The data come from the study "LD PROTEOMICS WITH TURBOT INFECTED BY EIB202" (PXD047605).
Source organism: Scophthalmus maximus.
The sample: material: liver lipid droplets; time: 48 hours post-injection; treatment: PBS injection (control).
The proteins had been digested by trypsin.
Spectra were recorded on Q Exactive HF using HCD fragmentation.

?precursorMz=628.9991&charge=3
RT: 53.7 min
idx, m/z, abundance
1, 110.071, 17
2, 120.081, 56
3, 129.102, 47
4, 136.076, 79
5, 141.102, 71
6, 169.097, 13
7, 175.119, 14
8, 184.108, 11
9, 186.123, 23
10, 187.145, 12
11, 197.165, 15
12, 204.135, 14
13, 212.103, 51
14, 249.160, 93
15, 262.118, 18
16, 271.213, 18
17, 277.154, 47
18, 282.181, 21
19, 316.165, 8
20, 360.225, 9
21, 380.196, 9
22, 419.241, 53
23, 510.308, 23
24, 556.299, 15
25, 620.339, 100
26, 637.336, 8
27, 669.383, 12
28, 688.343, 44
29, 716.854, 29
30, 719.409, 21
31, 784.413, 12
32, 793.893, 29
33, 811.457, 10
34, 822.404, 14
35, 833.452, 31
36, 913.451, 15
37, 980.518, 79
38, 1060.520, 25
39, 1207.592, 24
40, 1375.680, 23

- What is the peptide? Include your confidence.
  (+57.02)-KIPNPAFFEDLHPFR (strong)

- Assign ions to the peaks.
  m/z 175.12: y1
m/z 419.24: y3
m/z 556.30: y4
m/z 669.38: y5
m/z 784.41: y6
m/z 913.45: y7
m/z 1060.52: y8
m/z 1207.59: y9
m/z 1375.68: y11
m/z 688.34: y11(2+)
m/z 793.89: y13(2+)
m/z 186.12: b1
m/z 510.31: b4
m/z 282.18: b2-NH3
m/z 141.10: b2-H2O(2+)
m/z 271.21: a2
m/z 169.10: internal-PA
m/z 184.11: internal-PN-CO
m/z 212.10: internal-PN
m/z 316.17: internal-PAF
m/z 110.07: imm(H)
m/z 120.08: imm(F)

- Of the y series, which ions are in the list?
  y1, y3, y4, y5, y6, y7, y8, y9, y11 and y13.

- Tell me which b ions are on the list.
  b1 and b4.

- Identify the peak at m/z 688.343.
  The peak at m/z 688.343 is y11(2+): the last 11 residues (PAFFEDLHPFR), charge 2+.

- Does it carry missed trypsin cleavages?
  1 missed, following K1.